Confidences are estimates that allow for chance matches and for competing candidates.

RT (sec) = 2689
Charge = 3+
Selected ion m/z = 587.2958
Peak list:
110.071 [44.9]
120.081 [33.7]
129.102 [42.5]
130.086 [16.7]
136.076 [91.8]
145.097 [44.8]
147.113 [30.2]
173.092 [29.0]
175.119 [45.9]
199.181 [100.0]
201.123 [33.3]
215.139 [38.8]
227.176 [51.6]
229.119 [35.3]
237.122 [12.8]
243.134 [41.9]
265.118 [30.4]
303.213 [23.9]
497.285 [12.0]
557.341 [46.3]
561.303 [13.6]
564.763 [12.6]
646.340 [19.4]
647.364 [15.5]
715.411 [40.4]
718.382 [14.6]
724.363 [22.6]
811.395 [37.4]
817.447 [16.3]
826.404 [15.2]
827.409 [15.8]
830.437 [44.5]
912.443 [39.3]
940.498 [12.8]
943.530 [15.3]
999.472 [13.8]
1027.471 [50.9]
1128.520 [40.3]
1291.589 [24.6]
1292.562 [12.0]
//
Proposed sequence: LLLEYTDTSYEEKR (confident, 99%)
Theoretical neutral mass: 1758.8676 Da; Precursor error: -1.1 ppm; Intensity explained: 56%; Bonds covered: 10 of 13; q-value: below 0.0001; Measured neutral mass: 1758.866 Da
Fragment ions:
| m/z | ion |
|---|---|
| 136.076 | imm. Y |
| 175.119 | y1 |
| 199.181 | a2 |
| 215.139 | internal-LE-28 |
| 227.176 | b2 |
| 237.122 | internal-YT-28 |
| 243.134 | internal-LE |
| 265.118 | internal-YT |
| 303.213 | y2 |
| 561.303 | y4 |
| 564.763 | y9(2+) |
| 724.363 | y5 |
| 811.395 | y6 |
| 830.437 | b7-18 |
| 912.443 | y7 |
| 1027.471 | y8 |
| 1128.520 | y9 |
| 1291.589 | y10 |

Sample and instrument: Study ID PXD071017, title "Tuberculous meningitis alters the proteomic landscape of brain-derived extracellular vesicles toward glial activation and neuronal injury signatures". Sampled organism(s): Oryctolagus cuniculus. Recorded for this sample: material: brain-derived extracellular vesicles. Digestion protease: trypsin. For these measurements the instrument was Orbitrap Exploris 240.